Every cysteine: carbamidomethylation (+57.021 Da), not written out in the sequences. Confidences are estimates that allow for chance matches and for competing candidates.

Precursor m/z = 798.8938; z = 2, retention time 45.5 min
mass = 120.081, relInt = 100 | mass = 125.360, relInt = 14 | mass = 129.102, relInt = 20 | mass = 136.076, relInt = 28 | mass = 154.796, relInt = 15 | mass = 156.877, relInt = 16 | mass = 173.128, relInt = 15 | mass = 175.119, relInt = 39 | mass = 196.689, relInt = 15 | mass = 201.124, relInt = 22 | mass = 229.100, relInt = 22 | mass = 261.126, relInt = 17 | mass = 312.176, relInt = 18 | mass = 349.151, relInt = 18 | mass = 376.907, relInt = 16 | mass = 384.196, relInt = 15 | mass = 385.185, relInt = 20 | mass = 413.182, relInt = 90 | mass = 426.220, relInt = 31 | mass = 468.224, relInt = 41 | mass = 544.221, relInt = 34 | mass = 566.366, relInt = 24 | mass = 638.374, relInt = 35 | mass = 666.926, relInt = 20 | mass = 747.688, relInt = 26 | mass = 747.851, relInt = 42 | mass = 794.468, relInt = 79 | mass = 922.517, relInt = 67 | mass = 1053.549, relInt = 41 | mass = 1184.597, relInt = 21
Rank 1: [Gln->pyro-Glu]-QGFPMMQGVLVNHR, probable, 95%
Monoisotopic mass: 1595.7701 Da; Error: +1.9 ppm; Bonds covered: 8 of 13; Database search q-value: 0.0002; Taxon: Toxoplasma gondii; Precursor neutral mass: 1595.773 Da
Interpreted peaks: y1 = 175.119, y2 = 312.176, y3 = 426.220, y5 = 638.374, y7 = 794.468, y8 = 922.517, y9 = 1053.549, y10 = 1184.597, b4 = 413.182, b5 = 544.221, a4 = 385.185, int PM = 229.100, immonium F = 120.081

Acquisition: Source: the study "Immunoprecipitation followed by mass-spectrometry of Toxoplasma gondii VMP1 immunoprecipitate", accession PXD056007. Sample source (organism): Toxoplasma gondii RH. Conditions of this sample: strain: RH TIR1; material: tachyzoites grown in human foreskin fibroblasts; genotype: VMP1 auxin-inducible degron, HA-tagged; treatment: no auxin (IAA); time: 48 h post-infection; extract: anti-HA immunoprecipitate. Protein digestion was performed with trypsin. MS/MS on Q Exactive HF, fragmentation by HCD.